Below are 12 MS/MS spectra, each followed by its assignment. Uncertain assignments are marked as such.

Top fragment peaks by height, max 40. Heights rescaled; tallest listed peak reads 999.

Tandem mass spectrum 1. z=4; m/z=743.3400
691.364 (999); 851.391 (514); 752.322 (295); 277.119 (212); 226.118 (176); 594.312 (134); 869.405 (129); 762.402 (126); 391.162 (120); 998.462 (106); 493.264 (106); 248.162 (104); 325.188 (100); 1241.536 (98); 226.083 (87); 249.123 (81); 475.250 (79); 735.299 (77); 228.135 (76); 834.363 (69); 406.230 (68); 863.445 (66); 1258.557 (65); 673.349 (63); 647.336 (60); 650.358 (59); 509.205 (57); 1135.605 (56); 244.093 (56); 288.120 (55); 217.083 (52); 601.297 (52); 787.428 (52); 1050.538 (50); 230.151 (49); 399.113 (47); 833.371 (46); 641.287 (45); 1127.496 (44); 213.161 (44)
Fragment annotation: none
Best candidate: unidentified
Measured neutral mass: 2969.331 Da

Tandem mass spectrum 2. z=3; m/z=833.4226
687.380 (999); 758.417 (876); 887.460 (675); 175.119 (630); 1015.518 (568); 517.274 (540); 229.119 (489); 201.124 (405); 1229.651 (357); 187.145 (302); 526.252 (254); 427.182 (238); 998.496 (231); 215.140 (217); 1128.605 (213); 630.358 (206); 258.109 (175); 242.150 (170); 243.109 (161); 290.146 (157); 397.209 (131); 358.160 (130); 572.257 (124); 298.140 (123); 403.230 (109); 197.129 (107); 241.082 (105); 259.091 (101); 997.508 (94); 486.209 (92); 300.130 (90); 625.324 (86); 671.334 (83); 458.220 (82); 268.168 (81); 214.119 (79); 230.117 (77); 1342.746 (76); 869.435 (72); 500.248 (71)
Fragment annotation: 175.119 -> y1 | 187.145 -> internal IT-CO | 197.129 -> internal IT-H2O | 201.124 -> a2 | 214.119 -> internal VN | 215.140 -> internal IT | 229.119 -> b2 | 241.082 -> internal EE-H2O | 242.150 -> internal LQ | 243.109 -> internal NQ | 258.109 -> internal QE | 259.091 -> internal EE | 290.146 -> y2 | 300.130 -> internal NQG | 358.160 -> b3 | 403.230 -> y3 | 486.209 -> internal NQGW | 500.248 -> y4-NH3 | 517.274 -> y4 | 572.257 -> b5 | 630.358 -> y5 | 687.380 -> y6 | 758.417 -> y7 | 887.460 -> y8 | 997.508 -> y9-H2O | 998.496 -> y9-NH3 | 1015.518 -> y9 | 1128.605 -> y10 | 1229.651 -> y11 | 1342.746 -> y12
Best candidate: VEES[Formyl]VVNQGWITLQEAGINLDR (outside chance)
Measured neutral mass: 2497.246 Da

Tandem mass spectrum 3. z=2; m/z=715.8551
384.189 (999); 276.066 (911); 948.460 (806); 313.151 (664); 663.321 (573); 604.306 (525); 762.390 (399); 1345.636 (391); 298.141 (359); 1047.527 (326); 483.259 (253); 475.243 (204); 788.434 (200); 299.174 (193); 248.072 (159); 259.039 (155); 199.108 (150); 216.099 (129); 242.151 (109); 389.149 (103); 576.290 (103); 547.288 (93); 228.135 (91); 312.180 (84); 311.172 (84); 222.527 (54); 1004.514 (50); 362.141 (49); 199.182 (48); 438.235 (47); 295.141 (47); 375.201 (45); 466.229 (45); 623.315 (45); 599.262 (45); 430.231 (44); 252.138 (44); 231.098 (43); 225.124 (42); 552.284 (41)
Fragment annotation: 199.108 -> b2 | 242.151 -> internal ALG | 295.141 -> b3-H2O | 313.151 -> b3 | 375.201 -> y3 | 384.189 -> b4 | 466.229 -> b5-NH3 | 483.259 -> b5 | 547.288 -> y5 | 604.306 -> y6 | 788.434 -> y8 | 948.460 -> y9 | 1047.527 -> y10
Best candidate: [Formyl]-VANAVC[Carbamidomethyl]ALGATAER (probable)
Formula: C58H99N19O21S | Precursor error: -1.9 ppm | Matched intensity: 49% | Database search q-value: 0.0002 | Source protein: Adenylosuccinate lyase (SMACR_05360, A0A8S8ZNG2) | Measured neutral mass: 1429.696 Da

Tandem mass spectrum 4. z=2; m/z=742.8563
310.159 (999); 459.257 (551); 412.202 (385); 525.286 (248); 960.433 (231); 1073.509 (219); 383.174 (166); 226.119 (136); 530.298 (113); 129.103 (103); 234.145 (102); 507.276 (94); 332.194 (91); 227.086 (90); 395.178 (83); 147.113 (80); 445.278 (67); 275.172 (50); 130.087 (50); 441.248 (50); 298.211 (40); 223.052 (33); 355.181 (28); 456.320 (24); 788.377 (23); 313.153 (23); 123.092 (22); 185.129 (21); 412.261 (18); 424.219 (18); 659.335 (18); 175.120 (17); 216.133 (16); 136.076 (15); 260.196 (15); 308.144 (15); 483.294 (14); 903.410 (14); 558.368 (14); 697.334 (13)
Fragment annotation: 129.103 -> y1-H2O | 130.087 -> y1-NH3 | 147.113 -> y1 | 216.133 -> y2-H2O | 226.119 -> internal PQ | 234.145 -> y2 | 313.153 -> internal PQS | 395.178 -> b2-NH3 | 412.202 -> b2 | 441.248 -> y4-H2O | 459.257 -> y4 | 507.276 -> b3-H2O | 525.286 -> b3 | 530.298 -> y5 | 659.335 -> y6 | 697.334 -> b5 | 788.377 -> y7 | 903.410 -> y8 | 960.433 -> y9 | 1073.509 -> y10
Best candidate: GK[Biotin]LGDEEAPQSK (probable)
Formula: C62H101N17O23S | Precursor error: +0.2 ppm | Matched intensity: 59% | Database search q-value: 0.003 | Source protein: Metal resistance protein YCF1 (SMACR_01966, A0A8S8ZFP1) | Measured neutral mass: 1483.698 Da

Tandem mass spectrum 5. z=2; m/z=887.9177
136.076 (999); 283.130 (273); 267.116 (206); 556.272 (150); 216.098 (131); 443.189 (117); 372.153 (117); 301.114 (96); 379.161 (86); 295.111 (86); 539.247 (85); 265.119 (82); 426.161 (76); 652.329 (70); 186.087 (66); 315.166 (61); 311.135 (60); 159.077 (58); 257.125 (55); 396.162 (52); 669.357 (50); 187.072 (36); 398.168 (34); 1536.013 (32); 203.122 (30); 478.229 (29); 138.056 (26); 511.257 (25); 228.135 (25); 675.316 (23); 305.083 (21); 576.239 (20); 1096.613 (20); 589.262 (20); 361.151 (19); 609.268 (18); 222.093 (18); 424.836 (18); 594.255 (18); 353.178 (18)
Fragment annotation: 136.076 -> imm(Y) | 159.077 -> a2 | 186.087 -> internal AN | 187.072 -> b2 | 216.098 -> internal SQ | 228.135 -> internal QV | 257.125 -> internal ANA | 265.119 -> y2-H2O | 267.116 -> internal MY-CO | 283.130 -> y2 | 295.111 -> internal MY | 301.114 -> b3 | 315.166 -> internal SQV | 361.151 -> internal SQY-H2O | 372.153 -> b4 | 379.161 -> internal SQY | 396.162 -> y3-H2O | 426.161 -> b5-NH3 | 443.189 -> b5 | 478.229 -> internal YSQV | 539.247 -> b6-NH3 | 556.272 -> b6 | 652.329 -> b7-NH3 | 669.357 -> b7
Best candidate: DANAALLSQYSQVMYT (probable)
Formula: C77H119N19O27S | Precursor error: -2.0 ppm | Matched intensity: 88% | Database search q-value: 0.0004 | Source protein: Uncharacterized protein (SMACR_05559, A0A8S8ZTV1) | Measured neutral mass: 1773.821 Da

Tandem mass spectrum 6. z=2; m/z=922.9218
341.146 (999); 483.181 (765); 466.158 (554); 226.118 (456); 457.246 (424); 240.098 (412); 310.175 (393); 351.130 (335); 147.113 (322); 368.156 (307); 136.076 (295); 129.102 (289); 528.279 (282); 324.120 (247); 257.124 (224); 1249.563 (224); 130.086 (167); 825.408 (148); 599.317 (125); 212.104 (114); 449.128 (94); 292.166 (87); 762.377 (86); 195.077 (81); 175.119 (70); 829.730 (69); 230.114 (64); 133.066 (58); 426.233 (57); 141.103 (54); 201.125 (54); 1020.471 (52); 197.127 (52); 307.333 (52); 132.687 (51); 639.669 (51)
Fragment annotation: 129.102 -> y1-H2O | 130.086 -> y1-NH3 | 136.076 -> imm(Y) | 147.113 -> y1 | 212.104 -> a2 | 226.118 -> internal PQ | 230.114 -> internal TQ | 240.098 -> b2 | 292.166 -> y2-H2O | 310.175 -> y2 | 341.146 -> internal PQD | 351.130 -> b3-NH3 | 368.156 -> b3 | 457.246 -> y3 | 466.158 -> b4-NH3 | 483.181 -> b4 | 528.279 -> y4 | 599.317 -> y5 | 762.377 -> y6 | 1020.471 -> y8 | 1249.563 -> y10
Best candidate: [Formyl]-NPQDITQEEYAAFYK (uncertain)
Measured neutral mass: 1843.829 Da

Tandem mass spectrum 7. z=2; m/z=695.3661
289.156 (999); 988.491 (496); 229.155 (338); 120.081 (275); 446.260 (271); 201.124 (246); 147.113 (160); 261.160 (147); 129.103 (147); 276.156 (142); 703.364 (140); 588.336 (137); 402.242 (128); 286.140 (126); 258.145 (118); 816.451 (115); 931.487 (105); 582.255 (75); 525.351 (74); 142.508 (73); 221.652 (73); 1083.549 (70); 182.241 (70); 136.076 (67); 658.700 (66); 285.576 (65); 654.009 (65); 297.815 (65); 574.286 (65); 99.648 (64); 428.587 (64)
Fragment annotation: 120.081 -> imm(F) | 129.103 -> y1-H2O | 147.113 -> y1 | 258.145 -> y2-H2O | 261.160 -> a2 | 276.156 -> y2 | 286.140 -> internal LGD | 289.156 -> b2 | 402.242 -> b3 | 446.260 -> y4 | 574.286 -> b5 | 588.336 -> y6 | 703.364 -> y7 | 816.451 -> y8 | 931.487 -> y9 | 988.491 -> y10
Best candidate: [Formyl]-FLLGDLDAAGIEK (probable)
Formula: C63H100N14O21 | Precursor error: -0.8 ppm | Matched intensity: 71% | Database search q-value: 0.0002 | Source protein: Uncharacterized protein (SMACR_06903, A0A8S8ZXC5) | Measured neutral mass: 1388.718 Da

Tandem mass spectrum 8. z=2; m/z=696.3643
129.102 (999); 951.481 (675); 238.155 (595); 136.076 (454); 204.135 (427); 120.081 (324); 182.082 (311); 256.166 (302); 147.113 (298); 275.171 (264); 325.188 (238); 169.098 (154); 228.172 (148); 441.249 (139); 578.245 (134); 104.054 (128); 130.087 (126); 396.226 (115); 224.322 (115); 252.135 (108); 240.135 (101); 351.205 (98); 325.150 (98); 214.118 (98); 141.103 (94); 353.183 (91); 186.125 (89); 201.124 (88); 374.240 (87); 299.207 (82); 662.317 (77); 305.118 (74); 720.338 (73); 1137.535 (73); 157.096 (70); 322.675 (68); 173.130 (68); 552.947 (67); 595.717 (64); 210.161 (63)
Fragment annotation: 104.054 -> imm(M) | 120.081 -> imm(F) | 129.102 -> a1 | 130.087 -> y1-NH3 | 141.103 -> internal AP-CO | 147.113 -> y1 | 157.096 -> b1 | 169.098 -> internal AP | 186.125 -> y2-H2O | 204.135 -> y2 | 214.118 -> internal VN | 228.172 -> a2 | 238.155 -> b2-H2O | 256.166 -> b2 | 275.171 -> y3 | 353.183 -> b3-NH3 | 374.240 -> y4 | 441.249 -> b4 | 578.245 -> internal PFMMA | 951.481 -> y9
Best candidate: [Formyl]-KVNAPFMMAVAGK (favoured)
Measured neutral mass: 1390.714 Da

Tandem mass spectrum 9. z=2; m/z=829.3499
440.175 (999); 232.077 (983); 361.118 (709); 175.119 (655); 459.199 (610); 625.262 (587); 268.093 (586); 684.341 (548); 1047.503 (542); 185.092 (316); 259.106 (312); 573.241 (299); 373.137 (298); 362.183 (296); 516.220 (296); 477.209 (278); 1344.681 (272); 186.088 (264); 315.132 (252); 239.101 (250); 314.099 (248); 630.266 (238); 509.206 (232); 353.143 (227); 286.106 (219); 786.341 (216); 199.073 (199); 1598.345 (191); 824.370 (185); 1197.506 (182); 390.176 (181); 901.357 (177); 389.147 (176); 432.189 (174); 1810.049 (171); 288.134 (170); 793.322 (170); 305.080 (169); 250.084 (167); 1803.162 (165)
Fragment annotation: 232.077 -> b2 | 361.118 -> b3 | 509.206 -> y4 | 793.322 -> y14++ | 824.370 -> y7 | 1197.506 -> y11
Best candidate: AC[Carbamidomethyl]EVMGNATTIC[Carbamidomethyl]SDK isolated at M+1 (uncertain)
Measured neutral mass: 1656.685 Da (M+1 peak)

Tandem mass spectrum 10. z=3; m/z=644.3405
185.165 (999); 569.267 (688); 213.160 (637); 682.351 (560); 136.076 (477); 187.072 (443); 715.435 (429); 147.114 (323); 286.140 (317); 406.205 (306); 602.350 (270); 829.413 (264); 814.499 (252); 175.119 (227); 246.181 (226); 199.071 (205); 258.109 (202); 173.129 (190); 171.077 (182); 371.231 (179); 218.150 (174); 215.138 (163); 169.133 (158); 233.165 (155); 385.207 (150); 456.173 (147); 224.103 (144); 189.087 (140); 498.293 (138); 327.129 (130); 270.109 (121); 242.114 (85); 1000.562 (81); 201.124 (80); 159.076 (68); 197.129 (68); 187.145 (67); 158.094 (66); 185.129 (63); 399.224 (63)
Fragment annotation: 136.076 -> imm(Y) | 158.094 -> y1-NH3 | 159.076 -> internal SA | 171.077 -> internal TS-H2O | 175.119 -> y1 | 185.165 -> a2 | 187.145 -> internal LT-CO | 189.087 -> internal TS | 197.129 -> internal LT-H2O | 213.160 -> b2 | 215.138 -> internal LT | 406.205 -> y4 | 569.267 -> y5 | 682.351 -> y6 | 829.413 -> y7
Best candidate: VILTSATSSGNAFLYSGSR (probable)
Formula: C84H135N23O29 | Precursor error: +10.4 ppm | Matched intensity: 51% | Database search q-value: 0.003 | Source protein: Amino acid permease/ SLC12A domain-containing protein (SMACR_09625, A0A8S8ZFP5) | Measured neutral mass: 1930.000 Da

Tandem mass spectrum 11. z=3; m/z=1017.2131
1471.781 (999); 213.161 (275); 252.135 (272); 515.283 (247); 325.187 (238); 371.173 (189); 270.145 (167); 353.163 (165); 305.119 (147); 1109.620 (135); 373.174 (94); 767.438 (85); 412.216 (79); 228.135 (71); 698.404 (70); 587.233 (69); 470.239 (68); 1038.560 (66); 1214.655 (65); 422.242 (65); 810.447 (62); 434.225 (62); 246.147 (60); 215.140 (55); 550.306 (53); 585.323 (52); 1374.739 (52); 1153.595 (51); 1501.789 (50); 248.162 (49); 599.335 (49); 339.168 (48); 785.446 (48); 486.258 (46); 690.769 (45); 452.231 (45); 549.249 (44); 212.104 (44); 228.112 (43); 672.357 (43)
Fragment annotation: 212.104 -> internal PN | 213.161 -> b2 | 228.135 -> internal VQ | 248.162 -> y2 | 325.187 -> internal PVQ | 353.163 -> internal PSW-H2O | 371.173 -> internal PSW | 373.174 -> internal VGTD | 412.216 -> internal SPVQ | 422.242 -> internal PVQP | 434.225 -> y4 | 470.239 -> internal PSWV | 549.249 -> y5 | 585.323 -> b6 | 698.404 -> b7 | 767.438 -> b8-H2O | 785.446 -> b8 | 1109.620 -> b11 | 1374.739 -> y12 | 1471.781 -> y13
Best candidate: IVVGTDISPVQPSWVPPNLQFLIDDATK (probable)
Formula: C141H221N33O42 | Precursor error: +0.1 ppm | Matched intensity: 63% | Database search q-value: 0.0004 | Source protein: Methyltransferase (SMACR_02092, A0A8S8ZKD6) | Measured neutral mass: 3048.617 Da

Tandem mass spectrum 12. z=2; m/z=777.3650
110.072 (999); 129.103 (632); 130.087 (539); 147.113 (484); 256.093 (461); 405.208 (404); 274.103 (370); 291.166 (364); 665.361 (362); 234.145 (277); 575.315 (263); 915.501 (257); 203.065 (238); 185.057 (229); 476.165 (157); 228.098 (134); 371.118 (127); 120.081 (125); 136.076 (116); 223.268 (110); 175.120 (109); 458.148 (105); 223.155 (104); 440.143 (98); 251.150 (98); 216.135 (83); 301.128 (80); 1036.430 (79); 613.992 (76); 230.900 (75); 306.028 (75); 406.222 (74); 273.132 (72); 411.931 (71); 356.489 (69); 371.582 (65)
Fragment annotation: 110.072 -> imm(H) | 120.081 -> imm(F) | 129.103 -> y1-H2O | 130.087 -> y1-NH3 | 136.076 -> imm(Y) | 147.113 -> y1 | 185.057 -> b2-H2O | 203.065 -> b2 | 216.135 -> y2-H2O | 223.155 -> internal HL-CO | 234.145 -> y2 | 251.150 -> internal HL | 256.093 -> b3-H2O | 273.132 -> internal YH-CO | 274.103 -> b3 | 291.166 -> y3 | 301.128 -> internal YH | 371.118 -> b4-H2O | 405.208 -> y4 | 458.148 -> b5-H2O | 476.165 -> b5 | 665.361 -> y6 | 915.501 -> y8 | 1036.430 -> b9
Best candidate: [Formyl]-SSADSYHLFINGSK (favoured)
Measured neutral mass: 1552.715 Da

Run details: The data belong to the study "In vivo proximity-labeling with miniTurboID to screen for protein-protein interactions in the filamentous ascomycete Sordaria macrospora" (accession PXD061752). Sampled organism(s): Sordaria macrospora. Mycelium grown 3 days in BMM, biotin pulse; lysis, Strep-Tactin affinity capture of biotinylated proteins, SDS-PAGE, in-gel trypsin digestion, C18 StageTips; nanoLC C18 on Q Exactive HF, data-dependent top10 HCD; MaxQuant LFQ. For digestion, trypsin was used. Instrument: Q Exactive HF. Charge deconvolution was applied to those fragments whose charge was readable.